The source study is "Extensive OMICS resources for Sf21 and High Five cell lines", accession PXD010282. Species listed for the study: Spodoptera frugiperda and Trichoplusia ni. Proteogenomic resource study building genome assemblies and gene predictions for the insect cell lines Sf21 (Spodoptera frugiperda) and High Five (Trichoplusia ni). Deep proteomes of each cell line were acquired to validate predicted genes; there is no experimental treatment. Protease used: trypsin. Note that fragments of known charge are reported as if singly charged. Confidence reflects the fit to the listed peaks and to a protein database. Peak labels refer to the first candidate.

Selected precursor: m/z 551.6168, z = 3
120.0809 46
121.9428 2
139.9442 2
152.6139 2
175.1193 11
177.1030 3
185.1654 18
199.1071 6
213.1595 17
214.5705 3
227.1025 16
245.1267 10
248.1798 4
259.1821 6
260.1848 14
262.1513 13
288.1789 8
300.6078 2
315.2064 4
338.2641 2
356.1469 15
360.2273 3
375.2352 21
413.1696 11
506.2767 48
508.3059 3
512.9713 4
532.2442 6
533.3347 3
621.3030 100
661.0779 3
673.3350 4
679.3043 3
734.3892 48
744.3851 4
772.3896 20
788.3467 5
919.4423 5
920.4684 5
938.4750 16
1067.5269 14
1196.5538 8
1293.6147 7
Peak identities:
y1 +R	175.1193
y2 +S	262.1513
y3 +I	375.2352
y4 +M	506.2767
y5 +D	621.3030
y6 +L	734.3892
y8 +GF	938.4750
y9 +E	1067.5269
y10 +E	1196.5538
y11 +P	1293.6147
b2 +VL	213.1595
b3 +F	360.2273
b7	772.3896
y2-NH3	245.1267
y8-H2O	920.4684
a2	185.1654
internal PE-CO	199.1071
internal PE	227.1025
internal PEE	356.1469
internal PEEG	413.1696
imm. F	120.0809
Leading candidate: VLFPEEGFLDMISR
Probability correct: 99%
PTMs: none
Chemical formula: C76H117N17O22S
Calculated monoisotopic mass: 1651.8280 Da
Precursor error: +0.4 ppm
Bond coverage: 12 of 13
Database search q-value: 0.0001
Protein: Glycosylphosphatidylinositol anchor attachment 1 protein (LOC113493745, A0A7E5VH66)
Protein's organism: Trichoplusia ni
Measured neutral mass: 1651.829 Da
Residues whose order the peaks leave open: V1-L2